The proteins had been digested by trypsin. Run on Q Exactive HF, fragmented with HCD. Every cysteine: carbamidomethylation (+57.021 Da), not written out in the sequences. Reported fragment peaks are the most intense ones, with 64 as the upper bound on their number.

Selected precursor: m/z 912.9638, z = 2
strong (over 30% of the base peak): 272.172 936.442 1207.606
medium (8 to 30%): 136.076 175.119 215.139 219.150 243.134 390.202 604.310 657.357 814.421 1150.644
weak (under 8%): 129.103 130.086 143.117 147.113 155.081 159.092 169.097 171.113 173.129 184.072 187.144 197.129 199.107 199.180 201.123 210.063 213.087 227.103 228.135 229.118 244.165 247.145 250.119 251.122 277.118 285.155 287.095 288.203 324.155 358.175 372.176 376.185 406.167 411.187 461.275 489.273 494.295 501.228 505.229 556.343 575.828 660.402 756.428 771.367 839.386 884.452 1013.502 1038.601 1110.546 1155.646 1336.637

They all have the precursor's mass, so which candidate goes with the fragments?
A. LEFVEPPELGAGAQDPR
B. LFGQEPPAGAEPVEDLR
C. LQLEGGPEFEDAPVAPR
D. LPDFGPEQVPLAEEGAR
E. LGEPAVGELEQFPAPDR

The answer is A, LEFVEPPELGAGAQDPR.

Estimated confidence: 0.99
Ions assigned: 143.117 is internal LG-CO, 171.113 is internal LG, 175.119 is y1, 199.107 is internal EP-CO, 201.123 is internal VE-CO, 213.087 is internal DP, 215.139 is a2, 219.150 is internal FV-CO, 227.103 is internal EP, 229.118 is internal VE, 243.134 is b2, 247.145 is internal FV, 272.172 is y2, 277.118 is internal EF, 324.155 is internal EPP, 358.175 is internal EFV-H2O, 376.185 is internal EFV, 390.202 is b3, 461.275 is a4, 489.273 is b4, 505.229 is internal EFVE, 604.310 is y12++, 771.367 is y8, 884.452 is y9, 1013.502 is y10, 1110.546 is y11, 1207.606 is y12, 1336.637 is y13